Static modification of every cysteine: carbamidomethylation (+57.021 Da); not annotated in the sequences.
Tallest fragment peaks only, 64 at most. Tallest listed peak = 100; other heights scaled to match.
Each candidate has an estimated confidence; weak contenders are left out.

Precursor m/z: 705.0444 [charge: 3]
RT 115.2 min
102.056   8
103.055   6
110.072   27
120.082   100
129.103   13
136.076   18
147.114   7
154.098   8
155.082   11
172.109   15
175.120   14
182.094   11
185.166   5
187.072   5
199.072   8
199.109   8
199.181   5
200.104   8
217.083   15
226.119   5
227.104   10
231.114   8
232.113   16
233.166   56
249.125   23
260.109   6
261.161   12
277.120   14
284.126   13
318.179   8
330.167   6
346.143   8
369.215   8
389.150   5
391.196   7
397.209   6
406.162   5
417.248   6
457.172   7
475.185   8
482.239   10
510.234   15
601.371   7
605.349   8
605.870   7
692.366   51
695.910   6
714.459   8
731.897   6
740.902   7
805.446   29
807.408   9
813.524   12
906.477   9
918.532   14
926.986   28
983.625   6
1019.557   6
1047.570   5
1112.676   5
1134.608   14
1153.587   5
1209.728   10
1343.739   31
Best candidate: FISEGVHPQVIVDGFEIAR - 99%
Modifications: none | Elemental formula: C97H149N25O28 | Intensity explained: 47% | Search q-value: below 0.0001 | Observed mass: 2112.111 Da
Fragment ions: immonium E 102.056, immonium H 110.072, immonium F 120.082, y1 175.120, int EG 187.072, int SE-18 199.072, int SE 217.083, int PQ 226.119, a2 233.166, int FE-28 249.125, b2 261.161, int FE 277.120, y5(2+) 318.179, int ISE 330.167, y13-18(2+) 731.897, y13(2+) 740.902, y7 807.408, y8 906.477, y17(2+) 926.986, y9 1019.557, y12 1343.739
Probably mixed in: QAPEGIVIALVGNK (2+, m/z 704.92): y1 147.114, b2 200.104, y4 417.248, y6 601.371, y7 714.459, y8 813.524, y10 983.625, y11 1112.676, y12 1209.728

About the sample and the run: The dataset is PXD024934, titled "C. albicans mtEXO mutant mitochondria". Origin (species): Candida albicans. Sample details: material: isolated mitochondria; extract: FASP trypsin digest. Proteolysis was carried out with trypsin. Acquisition: HCD on LTQ Orbitrap Elite.